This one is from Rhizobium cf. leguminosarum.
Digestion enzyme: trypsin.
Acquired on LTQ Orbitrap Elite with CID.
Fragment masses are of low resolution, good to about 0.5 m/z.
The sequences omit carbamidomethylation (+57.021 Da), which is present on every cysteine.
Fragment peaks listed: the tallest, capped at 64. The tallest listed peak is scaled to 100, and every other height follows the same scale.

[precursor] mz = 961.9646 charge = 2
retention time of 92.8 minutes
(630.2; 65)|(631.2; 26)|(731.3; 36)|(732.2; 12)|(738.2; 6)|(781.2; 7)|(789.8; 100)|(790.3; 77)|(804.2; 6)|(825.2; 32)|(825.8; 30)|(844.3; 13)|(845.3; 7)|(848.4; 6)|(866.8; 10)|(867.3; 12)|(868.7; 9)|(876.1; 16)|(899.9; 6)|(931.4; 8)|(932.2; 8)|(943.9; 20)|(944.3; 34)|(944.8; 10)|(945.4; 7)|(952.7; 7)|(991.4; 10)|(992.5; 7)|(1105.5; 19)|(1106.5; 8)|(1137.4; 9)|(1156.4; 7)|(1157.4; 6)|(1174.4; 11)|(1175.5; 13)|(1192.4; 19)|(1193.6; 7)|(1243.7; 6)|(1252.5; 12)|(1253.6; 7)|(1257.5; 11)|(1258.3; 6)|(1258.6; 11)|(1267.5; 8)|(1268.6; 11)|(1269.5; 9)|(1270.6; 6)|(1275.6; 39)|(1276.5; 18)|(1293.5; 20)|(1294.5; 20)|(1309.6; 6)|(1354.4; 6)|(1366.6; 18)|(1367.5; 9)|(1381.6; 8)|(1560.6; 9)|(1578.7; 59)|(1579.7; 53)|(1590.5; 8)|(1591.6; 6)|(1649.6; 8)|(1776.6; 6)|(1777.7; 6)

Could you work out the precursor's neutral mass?
The neutral mass is 1921.915 Da, from (m/z − 1.00728) × 2.

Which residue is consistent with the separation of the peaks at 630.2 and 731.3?
The interval measures 101.1 and matches threonine (T), residue mass 101.0.

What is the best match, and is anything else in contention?
1. ATTAPDGGFNFLTPEAWK (near certain, 99%)

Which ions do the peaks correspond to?
630.2  y5+
731.3  y6+ +T
844.3  y7+ +L
991.4  y8+ +F
1105.5  y9+ +N
1252.5  y10+ +F
1309.6  y11+ +G
1366.6  y12+ +G
1578.7  y14+ +PD
789.8  y14++
1649.6  y15+ +A
825.2  y15++
876.1  y16++ +T
932.2  b10+
1192.4  b12+ +FL
1293.5  b13+ +T
1560.6  y14-H2O+
1174.4  b12-H2O+
1175.5  b12-NH3+
1275.6  b13-H2O+
631.2  y5+ isotope
732.2  y6+ isotope
845.3  y7+ isotope
992.5  y8+ isotope
1106.5  y9+ isotope
1193.6  b12+ isotope
1253.6  y10+ isotope
1367.5  y12+ isotope
1579.7  y14+ isotope

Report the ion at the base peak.
Ion: y14++. m/z: 789.8. Corresponds to the last 14 residues (PDGGFNFLTPEAWK), charge 2+.

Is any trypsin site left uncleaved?
No site was missed.

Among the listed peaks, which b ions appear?
b10, b12 and b13.

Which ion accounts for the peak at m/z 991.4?
The annotation at m/z 991.4 is y8+, which stands for the last 8 residues (FLTPEAWK), charge 1+.